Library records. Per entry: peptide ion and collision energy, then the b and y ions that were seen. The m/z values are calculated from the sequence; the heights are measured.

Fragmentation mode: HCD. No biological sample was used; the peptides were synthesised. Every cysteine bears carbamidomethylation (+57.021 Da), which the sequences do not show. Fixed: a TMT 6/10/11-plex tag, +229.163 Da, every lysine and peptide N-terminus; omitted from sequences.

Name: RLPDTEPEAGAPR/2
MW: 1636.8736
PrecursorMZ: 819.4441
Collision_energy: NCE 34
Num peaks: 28
175.119 31 y1+
272.172 29 y2+
343.209 4 y3+
386.271 70 b1+
400.230 9 y4+
471.267 77 y5+
499.355 10 b2+
519.793 7 b7++
584.314 24 b8++
596.408 3 b3+
600.310 1 y6+
619.833 14 b9++
648.343 37 b10++
683.862 14 b11++
697.363 90 y7+
711.435 81 b4+
732.388 5 b12++
812.483 3 b5+
826.405 7 y8+
927.453 100 y9+
941.525 30 b6+
1042.480 8 y10+
1139.533 64 y11+
1167.621 21 b8+
1238.658 4 b9+
1252.617 36 y12+
1295.679 15 b10+
1366.716 18 b11+

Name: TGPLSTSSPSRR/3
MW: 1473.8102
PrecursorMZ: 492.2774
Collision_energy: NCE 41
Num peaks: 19
175.119 54 y1+
258.156 8 y4++
301.672 5 y5++
331.220 10 y2+
345.188 4 y6++
388.239 100 b2+
395.712 3 y7++
439.228 4 y8++
485.292 5 b3+
515.305 5 y4+
544.296 3 y10++
572.807 5 y11++
598.376 28 b4+
602.337 4 y5+
650.857 8 b11++
685.408 11 b5+
689.369 7 y6+
786.456 4 b6+
877.449 5 y8+

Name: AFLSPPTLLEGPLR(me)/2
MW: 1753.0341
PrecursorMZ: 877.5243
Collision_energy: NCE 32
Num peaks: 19
189.135 19 y1+
301.207 53 b1+
448.276 55 b2+
456.293 50 y4+
553.832 11 y10++
561.360 69 b3+
648.392 100 b4+
698.420 5 y6+
943.545 5 b7+
1009.604 13 y9+
1056.629 6 b8+
1106.657 92 y10+
1169.713 8 b9+
1193.689 49 y11+
1298.756 17 b10+
1306.773 21 y12+
1355.777 7 b11+
1453.841 21 y13+
1565.914 4 b13+

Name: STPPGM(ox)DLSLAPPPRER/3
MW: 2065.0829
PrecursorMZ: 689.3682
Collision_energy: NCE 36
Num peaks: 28
175.119 29 y1+
317.202 12 b1+
327.688 10 y5++
376.214 75 y6++
411.733 19 y7++
418.250 56 b2+
468.275 8 y8++
511.791 8 y9++
515.303 2 b3+
568.333 48 y10++
612.355 2 b4+
625.846 6 y11++
654.368 23 y5+
669.377 23 b5+
751.421 100 y6+
776.401 2 y14++
816.412 12 b6+
822.458 25 y7+
824.927 6 y15++
931.439 33 b7+
935.542 8 y8+
946.493 6 b16++
1022.574 12 y9+
1044.523 4 b8+
1131.555 8 b9+
1135.658 4 y10+
1244.639 4 b10+
1315.677 4 b11+

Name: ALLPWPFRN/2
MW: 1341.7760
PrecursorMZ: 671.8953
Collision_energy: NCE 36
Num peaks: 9
301.207 41 b1+
414.291 63 b2+
527.375 100 b3+
533.283 23 y4+
605.869 35 b8++
810.508 47 b5+
816.415 51 y6+
929.499 21 y7+
1042.583 28 y8+

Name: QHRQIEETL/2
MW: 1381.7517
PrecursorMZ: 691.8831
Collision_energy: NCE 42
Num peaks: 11
132.102 28 y1+
233.150 31 y2+
358.229 63 b1+
390.227 44 b4++
446.769 31 b5++
495.288 44 b2+
511.291 100 b6++
575.812 61 b7++
626.336 15 b8++
651.389 20 b3+
1025.537 20 y8+

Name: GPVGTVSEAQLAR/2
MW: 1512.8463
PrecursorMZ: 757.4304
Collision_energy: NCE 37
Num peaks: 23
175.119 100 y1+
246.156 15 y2+
287.192 98 b1+
359.240 16 y3+
384.244 12 b2+
483.313 45 b3+
487.299 10 y4+
540.334 28 b4+
558.336 89 y5+
641.382 60 b5+
687.378 11 y6+
740.450 60 b6+
774.410 34 y7+
827.482 34 b7+
873.479 25 y8+
956.525 71 b8+
974.527 23 y9+
1027.562 50 b9+
1031.548 84 y10+
1130.616 18 y11+
1155.621 60 b10+
1227.669 74 y12+
1268.705 18 b11+

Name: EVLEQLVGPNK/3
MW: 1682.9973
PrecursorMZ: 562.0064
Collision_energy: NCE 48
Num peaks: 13
294.189 15 y3++
322.700 3 y4++
359.213 65 b1+
376.276 45 y1+
458.281 100 b2+
490.319 54 y2+
571.365 87 b3+
587.371 30 y3+
644.393 47 y4+
700.408 84 b4+
743.461 9 y5+
828.466 55 b5+
941.551 5 b6+

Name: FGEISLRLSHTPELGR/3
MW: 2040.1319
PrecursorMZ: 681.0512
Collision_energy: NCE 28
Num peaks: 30
175.119 93 y1+
232.140 11 y2+
345.224 100 y3+
377.239 21 b1+
405.217 7 y7++
434.260 11 b2+
505.275 7 y9++
516.806 61 b7++
563.303 54 b3+
571.320 75 y5+
573.348 12 b8++
616.864 21 b9++
639.867 14 y11++
672.367 56 y6+
676.387 70 b4+
683.383 16 y12++
685.393 44 b10++
735.917 44 b11++
739.926 75 y13++
763.419 28 b5+
784.443 11 b12++
804.447 9 y14++
809.426 30 y7+
832.958 53 y15++
848.965 100 b13++
876.503 21 b6+
896.458 42 y8+
905.507 21 b14++
934.017 84 b15++
1009.543 46 y9+

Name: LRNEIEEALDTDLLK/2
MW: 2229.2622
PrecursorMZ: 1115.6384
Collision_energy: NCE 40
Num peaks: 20
343.254 33 b1+
376.276 100 y1+
489.360 31 y2+
499.355 18 b2+
557.309 8 b7++
592.827 7 b8++
602.444 48 y3+
706.883 25 b10++
717.471 8 y4+
742.441 23 b4+
814.920 31 b12++
818.518 28 y5+
984.568 32 b6+
1046.630 7 y7+
1113.610 20 b7+
1117.667 8 y8+
1184.647 9 b8+
1297.731 5 b9+
1412.758 57 b10+
1628.833 27 b12+

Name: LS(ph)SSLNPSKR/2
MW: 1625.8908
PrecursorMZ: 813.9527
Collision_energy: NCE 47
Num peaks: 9
175.119 100 y1+
343.254 69 b1+
532.377 16 y2+
619.409 5 y3+
716.462 46 y4+
830.505 15 y5+
943.589 9 y6+
1030.621 8 y7+
1117.653 9 y8+